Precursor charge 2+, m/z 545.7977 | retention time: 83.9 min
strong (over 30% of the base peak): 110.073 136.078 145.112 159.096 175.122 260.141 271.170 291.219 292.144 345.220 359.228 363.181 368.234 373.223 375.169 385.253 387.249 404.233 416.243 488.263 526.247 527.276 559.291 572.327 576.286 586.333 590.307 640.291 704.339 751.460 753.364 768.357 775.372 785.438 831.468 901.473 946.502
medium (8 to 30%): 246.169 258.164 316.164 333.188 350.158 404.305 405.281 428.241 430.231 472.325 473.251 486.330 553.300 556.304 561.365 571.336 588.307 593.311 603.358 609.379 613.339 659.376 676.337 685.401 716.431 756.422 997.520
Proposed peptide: (+144.10)-DDIAFPIR
Estimated confidence: confident, 99%
Modified residues: an iTRAQ 4-plex tag on the N-terminus; Intensity explained: 21%; Source protein: Sulfide-quinone reductase (AFE_1792, B7JBP8); Organism: Acidithiobacillus ferrooxidans; Precursor neutral mass: 1089.581 Da; Residues whose order the peaks leave open: P6-I7
Marked peaks: {"y1": 175.122, "y3": 385.253, "y5": 603.358, "y7": 831.468, "y7^2": 416.243, "b1": 260.141, "b2": 375.169, "b4": 559.291, "y3-17": 368.234, "y5-17": 586.333, "tag ion": 145.112}

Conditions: Organism(s): Acidithiobacillus ferrooxidans ATCC 53993. Experimental condition: strain: ATCC 53993; material: cells; itraq mix: control (114), adapted to 100 mM CdSO4 (115), 60 min shock in 75 mM CdSO4 (116). The proteins had been digested by trypsin. The experiment used TripleTOF 5600 as its mass spectrometer.